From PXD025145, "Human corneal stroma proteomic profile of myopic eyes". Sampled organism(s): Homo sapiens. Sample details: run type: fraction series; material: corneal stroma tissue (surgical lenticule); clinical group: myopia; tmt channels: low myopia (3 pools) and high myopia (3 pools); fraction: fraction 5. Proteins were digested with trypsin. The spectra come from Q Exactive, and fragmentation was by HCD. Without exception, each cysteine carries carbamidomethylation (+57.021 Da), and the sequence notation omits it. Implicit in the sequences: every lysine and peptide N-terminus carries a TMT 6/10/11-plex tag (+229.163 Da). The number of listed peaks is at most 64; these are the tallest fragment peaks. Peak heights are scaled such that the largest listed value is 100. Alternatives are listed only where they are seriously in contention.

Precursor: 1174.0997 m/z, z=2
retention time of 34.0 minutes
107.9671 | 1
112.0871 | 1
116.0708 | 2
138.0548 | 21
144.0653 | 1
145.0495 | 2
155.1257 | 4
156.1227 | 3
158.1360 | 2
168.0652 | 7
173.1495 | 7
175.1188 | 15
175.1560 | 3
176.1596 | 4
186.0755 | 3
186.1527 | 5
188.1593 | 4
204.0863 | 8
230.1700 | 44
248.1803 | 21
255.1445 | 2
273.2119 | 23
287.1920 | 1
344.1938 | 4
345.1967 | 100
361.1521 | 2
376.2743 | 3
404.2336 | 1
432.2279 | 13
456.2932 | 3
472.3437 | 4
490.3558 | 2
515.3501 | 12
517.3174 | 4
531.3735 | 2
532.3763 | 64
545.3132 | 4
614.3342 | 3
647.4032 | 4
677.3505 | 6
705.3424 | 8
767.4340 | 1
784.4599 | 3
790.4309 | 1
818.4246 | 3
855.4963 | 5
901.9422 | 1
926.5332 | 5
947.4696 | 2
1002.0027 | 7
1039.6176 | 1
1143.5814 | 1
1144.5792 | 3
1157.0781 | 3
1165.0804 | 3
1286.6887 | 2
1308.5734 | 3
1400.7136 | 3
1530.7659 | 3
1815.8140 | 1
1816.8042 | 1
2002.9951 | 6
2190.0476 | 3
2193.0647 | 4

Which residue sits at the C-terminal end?
Arginine (R)

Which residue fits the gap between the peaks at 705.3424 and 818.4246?
The residue mass of leucine or isoleucine (L/I) is 113.0841, which matches the gap of 113.0822.

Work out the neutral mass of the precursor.
It comes to 2346.185 Da, via (m/z − 1.00728) × 2.

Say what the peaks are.
R-NH3 immonium (112.0871) | y1+ (175.1188) | intact tag (230.1700) | b1+ (345.1967) | int. SLC (361.1521) | a2+ (404.2336) | b2+ (432.2279) | y2-NH3+ (515.3501) | a3+ (517.3174) | y2+ (532.3763) | b3+ (545.3132) | y3+ (647.4032) | a4+ (677.3505) | b4+ (705.3424) | y4-NH3+ (767.4340) | y4+ (784.4599) | a5+ (790.4309) | b5+ (818.4246) | y5+ (855.4963) | y13++ (901.9422) | y6+ (926.5332) | b6+ (947.4696) | y15++ (1002.0027) | y7+ (1039.6176) | precursor-H2O++ (1165.0804) | y9+ (1286.6887) | b9+ (1308.5734) | y10+ (1400.7136) | b14+ (1815.8140) | b14+ 13C (1816.8042) | y15+ (2002.9951)

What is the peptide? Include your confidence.
N[Deamidated]SLCIENSCIAAHDKR (confidence 99%)

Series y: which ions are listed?
y1, y2, y3, y4, y5, y6, y7, y9, y10, y13 and y15.

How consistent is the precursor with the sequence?
Expected m/z 1174.0986; deviation +1.0 ppm.

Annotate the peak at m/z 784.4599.
m/z 784.4599 corresponds to y4+, i.e. the last 4 residues (HDKR), charge 1+.

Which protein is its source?
Transforming growth factor-beta-induced protein ig-h3 (TGFBI, Q15582), residues 470 to 485.